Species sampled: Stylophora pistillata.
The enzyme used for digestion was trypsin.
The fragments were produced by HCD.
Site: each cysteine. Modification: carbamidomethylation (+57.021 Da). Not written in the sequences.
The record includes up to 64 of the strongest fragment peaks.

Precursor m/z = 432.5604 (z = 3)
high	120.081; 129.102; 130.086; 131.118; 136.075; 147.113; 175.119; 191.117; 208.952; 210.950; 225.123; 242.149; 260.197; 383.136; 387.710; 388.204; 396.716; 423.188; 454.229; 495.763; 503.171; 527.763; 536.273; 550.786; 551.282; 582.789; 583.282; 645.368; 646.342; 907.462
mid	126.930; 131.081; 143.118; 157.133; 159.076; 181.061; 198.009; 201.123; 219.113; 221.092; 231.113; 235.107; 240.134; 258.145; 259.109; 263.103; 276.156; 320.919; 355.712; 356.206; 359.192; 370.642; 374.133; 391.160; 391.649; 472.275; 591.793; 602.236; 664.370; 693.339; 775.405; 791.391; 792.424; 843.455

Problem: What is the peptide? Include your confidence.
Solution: IQFDQKIM(+15.99)EK
Chance of being right: 0.99

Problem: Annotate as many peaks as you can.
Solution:
imm F	120.081
y1-18	129.102
y1-17	130.086
y1	147.113
b2-17	225.123
int. FD-28	235.107
b2	242.149
y2-18	258.145
int. FD	263.103
y2	276.156
y3-64	359.192
y6-18^2	387.710
y6-17^2	388.204
int. QFD	391.160
y6^2	396.716
y3	423.188
y7^2	454.229
y4-64	472.275
y8-64^2	495.763
y8^2	527.763
y4	536.273
y9-18^2	582.789
y9-17^2	583.282
y9^2	591.793
y5	664.370
y6-17	775.405
y6	792.424
y7-64	843.455
y7	907.462

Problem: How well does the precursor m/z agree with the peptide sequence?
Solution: Theoretical m/z = 432.5603, thus error = +0.2 ppm.